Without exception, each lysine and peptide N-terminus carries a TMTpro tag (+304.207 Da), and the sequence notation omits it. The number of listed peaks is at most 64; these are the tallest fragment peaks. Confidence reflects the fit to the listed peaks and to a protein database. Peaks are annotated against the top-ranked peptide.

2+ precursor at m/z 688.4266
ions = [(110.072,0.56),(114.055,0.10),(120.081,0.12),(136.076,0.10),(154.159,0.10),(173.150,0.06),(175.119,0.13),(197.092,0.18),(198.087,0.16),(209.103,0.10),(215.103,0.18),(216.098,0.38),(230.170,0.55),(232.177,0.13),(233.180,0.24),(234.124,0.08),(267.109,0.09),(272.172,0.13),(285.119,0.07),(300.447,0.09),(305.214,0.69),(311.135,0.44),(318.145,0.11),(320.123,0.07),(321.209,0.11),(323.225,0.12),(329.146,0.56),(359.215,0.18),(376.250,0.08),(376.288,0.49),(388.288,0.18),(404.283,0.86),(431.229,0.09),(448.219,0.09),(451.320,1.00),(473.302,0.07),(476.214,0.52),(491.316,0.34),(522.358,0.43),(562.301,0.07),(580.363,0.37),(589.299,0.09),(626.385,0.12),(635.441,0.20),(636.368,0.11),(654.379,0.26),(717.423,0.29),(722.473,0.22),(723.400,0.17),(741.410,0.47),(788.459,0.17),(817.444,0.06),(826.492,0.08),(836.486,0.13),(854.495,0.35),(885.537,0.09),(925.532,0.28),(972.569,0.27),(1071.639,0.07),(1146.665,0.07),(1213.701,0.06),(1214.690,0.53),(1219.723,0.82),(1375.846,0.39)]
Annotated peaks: 451.320: y1 +K, 522.358: y2 +A, 635.441: y3 +L, 722.473: y4 +S, 885.537: y5 +Y, 972.569: y6 +S, 404.283: b1 +V, 491.316: b2 +S, 654.379: b3 +Y, 741.410: b4 +S, 854.495: b5 +L, 925.532: b6 +A, 473.302: b2-18, 636.368: b3-18, 723.400: b4-18, 836.486: b5-18, 376.288: a1, 626.385: a3, 1375.846: prec, 136.076: Y immonium, 305.214: cleaved tag
Putative peptide: VSYSLAK
Estimated confidence: very high
PTMs: only the fixed ones
Elemental formula: C51[13C]14H108N10[15N]4O17
Calculated monoisotopic mass: 1374.8368 Da
Precursor error: +1.3 ppm
Taxon: Homo sapiens
Measured neutral mass: 1374.839 Da
Order taken from the database: none

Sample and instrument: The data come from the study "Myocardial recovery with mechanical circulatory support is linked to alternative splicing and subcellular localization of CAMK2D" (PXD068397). The sample material stems from Homo sapiens. Peptides were generated by digestion with trypsin. Instrument: Q Exactive HF-X. The peak lists were processed by MaxQuant, which moves fragments of known charge to their 1+ m/z.